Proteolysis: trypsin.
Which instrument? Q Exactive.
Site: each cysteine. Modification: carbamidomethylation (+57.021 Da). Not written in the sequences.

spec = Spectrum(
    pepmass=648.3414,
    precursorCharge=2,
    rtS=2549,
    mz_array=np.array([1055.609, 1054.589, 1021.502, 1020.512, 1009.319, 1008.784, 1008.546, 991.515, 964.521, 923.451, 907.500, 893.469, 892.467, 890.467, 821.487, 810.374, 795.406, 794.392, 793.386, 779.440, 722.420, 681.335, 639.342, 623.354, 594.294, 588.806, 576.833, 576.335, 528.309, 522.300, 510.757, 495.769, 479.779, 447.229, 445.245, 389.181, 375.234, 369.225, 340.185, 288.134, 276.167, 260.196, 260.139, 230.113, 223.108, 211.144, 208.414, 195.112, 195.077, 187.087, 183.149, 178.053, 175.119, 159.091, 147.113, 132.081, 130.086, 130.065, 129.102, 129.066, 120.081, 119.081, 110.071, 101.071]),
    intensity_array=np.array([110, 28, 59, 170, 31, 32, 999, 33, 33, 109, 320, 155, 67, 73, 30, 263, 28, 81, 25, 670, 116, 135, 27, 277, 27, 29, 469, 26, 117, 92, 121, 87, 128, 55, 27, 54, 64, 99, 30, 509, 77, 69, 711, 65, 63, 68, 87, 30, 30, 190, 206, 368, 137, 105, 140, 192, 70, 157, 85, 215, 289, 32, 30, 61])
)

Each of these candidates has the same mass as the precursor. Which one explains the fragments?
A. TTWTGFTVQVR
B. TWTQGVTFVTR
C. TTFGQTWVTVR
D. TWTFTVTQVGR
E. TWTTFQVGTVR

B, i.e. TWTQGVTFVTR. Counting the matched b and y ions gives 3 for A, 12 for B, 3 for C, 5 for D and 6 for E.

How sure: confident
Peak assignments:
y1: 175.12
y2: 276.17
y3: 375.23
y4: 522.30
y5: 623.35
y6: 722.42
y7: 779.44
y8: 907.50
y9: 1008.55
b2: 288.13
b3: 389.18
b9: 1020.51
y8-NH3: 890.47
y8-H2O++: 445.25
y9-NH3: 991.52
y9-H2O++: 495.77
y10-H2O++: 588.81
a2: 260.14
precursor-H2O++: 639.34
internal TQ: 230.11
imm. Q: 101.07
imm. F: 120.08
imm. W: 159.09
Probably mixed in: AGFPIESFSGQR, 2+, precursor 648.32. Ions: b2 129.07, y4 447.23, y5 594.29, y6 681.34, y7 810.37, y8 923.45